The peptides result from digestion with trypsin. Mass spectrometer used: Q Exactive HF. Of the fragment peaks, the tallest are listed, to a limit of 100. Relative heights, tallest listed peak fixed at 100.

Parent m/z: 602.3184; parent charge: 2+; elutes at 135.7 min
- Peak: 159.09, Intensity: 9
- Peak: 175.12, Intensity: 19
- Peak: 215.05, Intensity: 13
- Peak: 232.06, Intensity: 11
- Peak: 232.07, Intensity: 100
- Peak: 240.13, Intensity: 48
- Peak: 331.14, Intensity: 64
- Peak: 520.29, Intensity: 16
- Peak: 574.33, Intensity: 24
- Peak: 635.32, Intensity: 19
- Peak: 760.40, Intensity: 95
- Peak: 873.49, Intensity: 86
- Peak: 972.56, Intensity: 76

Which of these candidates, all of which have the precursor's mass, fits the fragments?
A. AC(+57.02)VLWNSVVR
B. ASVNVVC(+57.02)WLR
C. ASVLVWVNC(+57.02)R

(A)
Matched fragment ions of the b and y series: 7 for A, 1 for B and 1 for C.

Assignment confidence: 0.99
Labelled peaks:
| m/z | ion |
|---|---|
| 159.09 | Imm-W |
| 175.12 | y1 |
| 232.07 | b2 |
| 331.14 | b3 |
| 574.33 | y5 |
| 760.40 | y6 |
| 873.49 | y7 |
| 972.56 | y8 |